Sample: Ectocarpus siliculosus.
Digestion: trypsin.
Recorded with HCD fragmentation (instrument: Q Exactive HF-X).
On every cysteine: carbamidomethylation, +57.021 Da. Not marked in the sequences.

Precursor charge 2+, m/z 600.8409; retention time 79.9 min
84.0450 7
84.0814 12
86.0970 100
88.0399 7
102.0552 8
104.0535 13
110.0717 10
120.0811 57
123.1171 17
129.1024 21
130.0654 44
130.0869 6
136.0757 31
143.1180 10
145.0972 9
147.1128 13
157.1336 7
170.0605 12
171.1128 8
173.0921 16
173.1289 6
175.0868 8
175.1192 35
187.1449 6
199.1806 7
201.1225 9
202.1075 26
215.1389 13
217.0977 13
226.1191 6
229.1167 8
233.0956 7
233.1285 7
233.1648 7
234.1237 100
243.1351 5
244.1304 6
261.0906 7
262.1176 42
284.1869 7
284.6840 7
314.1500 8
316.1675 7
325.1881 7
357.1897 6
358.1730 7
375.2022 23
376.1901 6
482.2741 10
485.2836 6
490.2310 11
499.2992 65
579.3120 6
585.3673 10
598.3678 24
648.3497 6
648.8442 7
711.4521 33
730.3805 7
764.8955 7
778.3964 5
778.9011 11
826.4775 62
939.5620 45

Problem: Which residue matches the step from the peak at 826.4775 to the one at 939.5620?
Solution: The residue mass of leucine or isoleucine (L/I) is 113.0841, which matches the gap of 113.0845.

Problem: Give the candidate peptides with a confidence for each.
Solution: NFLDLVPQVR (prob. 99%)

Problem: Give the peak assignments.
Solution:
84.0450 Imm-Q-NH3
86.0970 Imm-L/I
88.0399 Imm-D
120.0811 Imm-F
175.1192 y1+
201.1225 internal LD-CO
226.1191 internal PQ
229.1167 internal LD
234.1237 a2+
262.1176 b2+
325.1881 internal VPQ
357.1897 b3-H2O+
358.1730 b3-NH3+
375.2022 b3+
376.1901 internal FLD
482.2741 y4-NH3+
490.2310 b4+
499.2992 y4+
598.3678 y5+
711.4521 y6+
826.4775 y7+
939.5620 y8+

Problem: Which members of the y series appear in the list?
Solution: y1, y4, y5, y6, y7 and y8.